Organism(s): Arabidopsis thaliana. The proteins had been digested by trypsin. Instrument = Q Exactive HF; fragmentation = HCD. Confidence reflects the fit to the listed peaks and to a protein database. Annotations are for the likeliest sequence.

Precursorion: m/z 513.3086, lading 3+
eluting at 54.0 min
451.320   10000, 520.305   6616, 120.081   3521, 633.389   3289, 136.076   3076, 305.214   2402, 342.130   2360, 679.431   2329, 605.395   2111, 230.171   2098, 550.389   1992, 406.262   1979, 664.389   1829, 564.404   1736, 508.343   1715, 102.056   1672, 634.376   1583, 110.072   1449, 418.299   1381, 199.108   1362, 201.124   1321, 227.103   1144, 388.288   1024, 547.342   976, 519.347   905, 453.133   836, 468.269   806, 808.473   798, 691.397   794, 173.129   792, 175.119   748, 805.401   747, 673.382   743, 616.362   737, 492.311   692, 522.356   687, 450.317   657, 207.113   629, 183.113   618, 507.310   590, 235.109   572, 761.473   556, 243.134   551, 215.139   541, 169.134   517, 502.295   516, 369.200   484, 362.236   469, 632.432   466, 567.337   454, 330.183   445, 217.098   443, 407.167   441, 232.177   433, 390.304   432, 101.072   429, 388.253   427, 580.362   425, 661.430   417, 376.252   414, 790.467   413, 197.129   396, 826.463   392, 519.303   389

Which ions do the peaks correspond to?
m/z 102.056: Imm-E
m/z 305.214: cleaved tag
m/z 342.130: int(PED)
m/z 406.262: b1
m/z 451.320: y1
m/z 492.311: a2
m/z 502.295: b2-H2O
m/z 520.305: b2
m/z 564.404: y2
m/z 605.395: a3
m/z 616.362: b3-NH3
m/z 633.389: b3
m/z 679.431: y3
m/z 790.467: y4-H2O
m/z 808.473: y4

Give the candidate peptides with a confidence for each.
[TMTpro]-TNLPEDLK[TMTpro] (0.99)
Likely co-fragmented peptide: [TMTpro]-IESLEPVVHGR/3 at m/z 513.96, with y1 175.119, y3 369.200, y4 468.269, b2 547.342, y5 567.337, b3 634.376, y6 664.389